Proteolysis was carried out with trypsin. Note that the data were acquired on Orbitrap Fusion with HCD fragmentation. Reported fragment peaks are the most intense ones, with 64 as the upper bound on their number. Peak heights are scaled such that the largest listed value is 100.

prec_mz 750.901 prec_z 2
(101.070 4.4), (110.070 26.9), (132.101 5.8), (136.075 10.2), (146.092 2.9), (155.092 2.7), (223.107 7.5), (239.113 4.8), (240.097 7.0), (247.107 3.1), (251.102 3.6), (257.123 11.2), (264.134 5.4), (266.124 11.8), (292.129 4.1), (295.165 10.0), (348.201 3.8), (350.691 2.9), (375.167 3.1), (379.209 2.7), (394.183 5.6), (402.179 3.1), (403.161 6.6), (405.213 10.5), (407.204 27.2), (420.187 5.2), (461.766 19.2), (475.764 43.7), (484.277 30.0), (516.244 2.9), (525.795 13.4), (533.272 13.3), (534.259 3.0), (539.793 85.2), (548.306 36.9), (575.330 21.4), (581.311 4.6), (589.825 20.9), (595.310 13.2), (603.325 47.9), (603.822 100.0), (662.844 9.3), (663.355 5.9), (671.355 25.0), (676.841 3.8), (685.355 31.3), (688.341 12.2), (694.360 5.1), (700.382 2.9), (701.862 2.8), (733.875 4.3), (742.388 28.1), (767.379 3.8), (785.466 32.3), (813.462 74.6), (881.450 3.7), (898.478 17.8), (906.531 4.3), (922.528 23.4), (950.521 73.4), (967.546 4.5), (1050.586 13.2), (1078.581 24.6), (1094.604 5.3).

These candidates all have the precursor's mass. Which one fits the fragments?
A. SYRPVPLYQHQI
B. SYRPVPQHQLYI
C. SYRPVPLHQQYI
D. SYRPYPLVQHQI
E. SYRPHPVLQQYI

C, SYRPVPLHQQYI. Number of matched b and y ions: 11 for A, 11 for B, 17 for C, 5 for D and 11 for E.

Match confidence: 0.99
Peak identities: immonium Q at 101.070, immonium H at 110.070, y1+ at 132.101, immonium Y at 136.075, a2+ at 223.107, b2+ at 251.102, internal-QQ at 257.123, internal-QY-CO at 264.134, internal-HQ at 266.124, internal-QY at 292.129, y2+ at 295.165, internal-PLH at 348.201, b6++ at 350.691, a3+ at 379.209, internal-HQQ at 394.183, y3-H2O+ at 405.213, b3+ at 407.204, internal-QQY at 420.187, b8++ at 475.764, y4-H2O+ at 533.272, y4-NH3+ at 534.259, b9++ at 539.793, a5+ at 575.330, b10-NH3++ at 595.310, b5+ at 603.325, b10++ at 603.822, b11-NH3++ at 676.841, b11++ at 685.355, y5+ at 688.341, b6+ at 700.382, precursor-NH3++ at 742.388, internal-PLHQQY at 767.379, a7+ at 785.466, b7+ at 813.462, y7-NH3+ at 881.450, y7+ at 898.478, a8+ at 922.528, b8+ at 950.521, a9+ at 1050.586, b9+ at 1078.581, y9+ at 1094.604